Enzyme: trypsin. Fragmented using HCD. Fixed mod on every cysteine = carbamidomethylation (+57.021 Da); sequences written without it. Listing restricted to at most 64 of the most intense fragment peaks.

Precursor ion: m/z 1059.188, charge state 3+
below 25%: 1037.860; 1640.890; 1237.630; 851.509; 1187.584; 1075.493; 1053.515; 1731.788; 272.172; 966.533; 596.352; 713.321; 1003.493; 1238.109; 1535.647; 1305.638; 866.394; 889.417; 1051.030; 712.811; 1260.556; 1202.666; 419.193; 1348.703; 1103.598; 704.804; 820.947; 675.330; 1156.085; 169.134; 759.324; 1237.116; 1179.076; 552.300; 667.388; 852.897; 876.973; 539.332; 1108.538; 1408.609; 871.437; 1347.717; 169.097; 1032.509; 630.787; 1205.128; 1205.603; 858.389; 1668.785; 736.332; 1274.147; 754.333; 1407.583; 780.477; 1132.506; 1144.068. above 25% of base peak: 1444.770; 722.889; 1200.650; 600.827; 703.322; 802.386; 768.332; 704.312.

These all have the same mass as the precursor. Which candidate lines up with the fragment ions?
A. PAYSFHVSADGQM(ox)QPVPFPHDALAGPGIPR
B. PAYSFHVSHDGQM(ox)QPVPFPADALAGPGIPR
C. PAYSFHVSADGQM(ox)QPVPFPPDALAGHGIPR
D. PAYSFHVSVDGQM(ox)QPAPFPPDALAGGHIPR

The answer is A. Matches (b and y ions) = 37 for A, 16 for B, 31 for C and 19 for D.

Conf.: confident
Explained peaks: {"y2+": 272.172, "y5+": 539.332, "y6+": 596.352, "y7+": 667.388, "y8+": 780.477, "y9+": 851.509, "y10+": 966.533, "y11+": 1103.598, "y11++": 552.300, "y12+": 1200.650, "y12++": 600.827, "y13+": 1347.717, "y14+": 1444.770, "y14++": 722.889, "y16+": 1640.890, "y16++": 820.947, "y20++": 1051.030, "y21++": 1108.538, "y22++": 1144.068, "y23++": 1187.584, "y24++": 1237.116, "y25++": 1305.638, "b2+": 169.097, "b4+": 419.193, "b6+": 703.322, "b7+": 802.386, "b8+": 889.417, "b10+": 1075.493, "b11+": 1132.506, "b12+": 1260.556, "b12++": 630.787, "b13+": 1407.583, "b13++": 704.312, "b14+": 1535.647, "b14++": 768.332, "b16+": 1731.788, "b16++": 866.394, "y23-NH3++": 1179.076, "b14-H2O++": 759.324, "parent-CH4SO+++": 1037.860, "parent-NH3+++": 1053.515}